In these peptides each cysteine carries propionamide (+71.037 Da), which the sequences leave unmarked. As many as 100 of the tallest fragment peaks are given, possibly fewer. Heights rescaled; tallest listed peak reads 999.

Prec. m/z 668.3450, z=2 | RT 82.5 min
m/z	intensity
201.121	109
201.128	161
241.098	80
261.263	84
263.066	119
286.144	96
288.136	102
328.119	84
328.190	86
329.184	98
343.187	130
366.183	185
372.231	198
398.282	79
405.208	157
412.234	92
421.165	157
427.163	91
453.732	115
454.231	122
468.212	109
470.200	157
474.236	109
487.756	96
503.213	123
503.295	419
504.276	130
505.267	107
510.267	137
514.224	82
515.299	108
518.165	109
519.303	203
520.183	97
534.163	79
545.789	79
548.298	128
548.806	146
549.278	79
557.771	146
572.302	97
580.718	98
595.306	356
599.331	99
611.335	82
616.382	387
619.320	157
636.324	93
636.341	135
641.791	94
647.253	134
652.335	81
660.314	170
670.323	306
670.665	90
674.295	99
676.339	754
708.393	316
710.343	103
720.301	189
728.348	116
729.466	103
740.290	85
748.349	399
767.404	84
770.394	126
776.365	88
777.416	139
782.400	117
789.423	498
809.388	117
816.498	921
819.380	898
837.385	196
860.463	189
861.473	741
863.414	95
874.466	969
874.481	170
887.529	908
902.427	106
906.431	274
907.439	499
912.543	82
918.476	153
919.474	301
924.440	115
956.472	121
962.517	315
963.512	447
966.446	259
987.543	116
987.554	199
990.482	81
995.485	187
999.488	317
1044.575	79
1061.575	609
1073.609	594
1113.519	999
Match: DM(ox)WASLLSAGIR
Assignment confidence: very high
Calculated mass: 1334.6653 Da; Bond coverage: 6 of 11
Peak assignments: 263.066 (b2); 503.295 (y5); 520.183 (b4); 616.382 (y6); 636.341 (precursor-CH4SO^2); 720.301 (b6); 729.466 (y7); 816.498 (y8); 887.529 (y9); 1073.609 (y10)

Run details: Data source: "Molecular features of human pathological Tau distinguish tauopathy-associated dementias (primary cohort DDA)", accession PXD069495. The sample analysed here came from Homo sapiens. The sample: material: cerebral cortex; clinical group: chronic traumatic encephalopathy; extract: sarkosyl-insoluble fraction. Enzymatic digestion was performed using trypsin. Source instrument: timsTOF Pro.